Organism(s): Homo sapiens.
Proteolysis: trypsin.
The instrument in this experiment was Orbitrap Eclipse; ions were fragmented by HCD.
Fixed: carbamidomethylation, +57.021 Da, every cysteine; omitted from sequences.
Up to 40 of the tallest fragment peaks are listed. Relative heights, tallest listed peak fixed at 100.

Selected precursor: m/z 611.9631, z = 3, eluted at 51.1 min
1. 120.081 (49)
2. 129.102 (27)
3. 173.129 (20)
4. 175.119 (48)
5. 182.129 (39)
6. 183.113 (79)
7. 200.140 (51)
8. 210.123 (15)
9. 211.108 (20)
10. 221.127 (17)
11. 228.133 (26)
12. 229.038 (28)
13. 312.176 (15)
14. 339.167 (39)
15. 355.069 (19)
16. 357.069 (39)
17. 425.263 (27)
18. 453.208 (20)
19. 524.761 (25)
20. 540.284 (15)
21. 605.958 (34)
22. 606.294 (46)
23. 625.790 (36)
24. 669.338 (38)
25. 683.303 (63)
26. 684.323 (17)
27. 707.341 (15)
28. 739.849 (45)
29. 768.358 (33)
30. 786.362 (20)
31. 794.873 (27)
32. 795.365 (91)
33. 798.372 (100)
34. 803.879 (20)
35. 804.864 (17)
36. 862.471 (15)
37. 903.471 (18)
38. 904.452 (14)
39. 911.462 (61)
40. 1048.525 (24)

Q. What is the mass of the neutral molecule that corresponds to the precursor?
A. Subtract 1.00728 from the m/z and multiply the result by 3: 1832.867 Da.

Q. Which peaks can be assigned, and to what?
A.
- 798.372: y6
- 795.365: y13-NH3 2+
- 683.303: y11 2+
- 911.462: y7
- 200.140: a2
- 175.119: y1
- 606.294: p-NH3 3+
- 739.849: y12 2+
- 339.167: b3-NH3
- 669.338: y5
- 625.790: y10 2+
- 605.958: p-H2O 3+
- 768.358: b7-H2O
- 794.873: y13-H2O 2+
- 425.263: y3
- 228.133: b2
- 524.761: y8 2+
- 1048.525: y8
- 786.362: b7
- 453.208: b8-H2O 2+
- 803.879: y13 2+
- 211.108: b2-NH3
- 210.123: b2-H2O
- 312.176: y2
- 540.284: y4

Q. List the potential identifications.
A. QVQLDSDHLEEDIHR
Reliability: confident

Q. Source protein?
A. Neurofilament medium polypeptide (NEFM, P07197), residues 170 to 184.

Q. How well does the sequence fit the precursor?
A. theoretical_mz=611.9624; error=+1.2 ppm.